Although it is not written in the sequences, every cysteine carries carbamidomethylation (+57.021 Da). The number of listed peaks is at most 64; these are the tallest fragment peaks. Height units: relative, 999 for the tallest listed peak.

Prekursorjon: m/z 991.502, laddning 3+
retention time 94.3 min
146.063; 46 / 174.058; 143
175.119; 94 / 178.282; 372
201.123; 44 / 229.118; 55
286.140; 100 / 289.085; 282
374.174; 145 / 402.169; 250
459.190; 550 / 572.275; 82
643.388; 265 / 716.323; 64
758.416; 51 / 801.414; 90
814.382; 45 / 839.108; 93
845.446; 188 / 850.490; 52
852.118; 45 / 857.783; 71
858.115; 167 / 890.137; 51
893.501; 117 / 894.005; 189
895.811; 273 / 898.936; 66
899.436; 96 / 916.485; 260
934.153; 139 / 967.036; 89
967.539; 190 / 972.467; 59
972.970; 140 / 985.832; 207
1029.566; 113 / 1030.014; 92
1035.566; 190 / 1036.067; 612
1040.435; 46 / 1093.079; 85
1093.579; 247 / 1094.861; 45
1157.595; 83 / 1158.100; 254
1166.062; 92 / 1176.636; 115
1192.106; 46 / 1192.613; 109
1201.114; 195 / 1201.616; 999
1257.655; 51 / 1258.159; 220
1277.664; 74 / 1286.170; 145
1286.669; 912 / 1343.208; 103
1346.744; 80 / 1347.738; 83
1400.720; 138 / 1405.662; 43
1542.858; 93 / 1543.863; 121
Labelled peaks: 459.19 = b4, 289.09 = b2, 643.39 = y5, 916.49 = y8, 402.17 = b3, 985.83 = p-NH3(3+), 1201.11 = y21(2+), 1035.57 = y18(2+), 967.54 = y17(2+) isotope, 894.01 = y16(2+) isotope, 845.45 = y7, 858.12 = y23(3+) isotope, 374.17 = a3, 1286.17 = y23(2+), 174.06 = b1, 1543.86 = y14 isotope, 893.50 = y16(2+), 1176.64 = y10, 1029.57 = y9, 1192.61 = y21-NH3(2+), 286.14 = int DLG, 899.44 = b16(2+) isotope, 175.12 = y1, 1542.86 = y14, 967.04 = y17(2+), 1093.08 = y19(2+), 1157.60 = y20(2+), 1347.74 = y12 isotope, 572.28 = b5, 1346.74 = y12, 1277.66 = y23-NH3(2+), 857.78 = y23(3+), 898.94 = b16(2+), 972.47 = b17(2+), 229.12 = int DL, 758.42 = y6, 1257.66 = y22(2+), 1040.44 = b9, 146.06 = a1, 1192.11 = y21-H2O(2+), 201.12 = int LS
Shortlist:
1. (ac)-MDLGLSEDHFSRPVGLFLASDVQQLR (prob. 0.99)
Modifications: acetylation on the N-terminus
Chemical formula: C131H206N36O41S
Intensity explained: 51%
Organism: Homo sapiens
Observed mass: 2971.484 Da
Order not fixed by the main ion series: S11-R12, P13-V14, G15-L16, V22-L25

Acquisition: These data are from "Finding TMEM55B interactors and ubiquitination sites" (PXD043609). Sample from Homo sapiens. Conditions of this sample: strain: U2OS; material: cells; genotype: overexpression of TMEM55B-GFP; extract: GFP immunoprecipitation, gel bands. Peptides were produced with trypsin as the protease. Instrument: Orbitrap Fusion Lumos; fragmentation: HCD.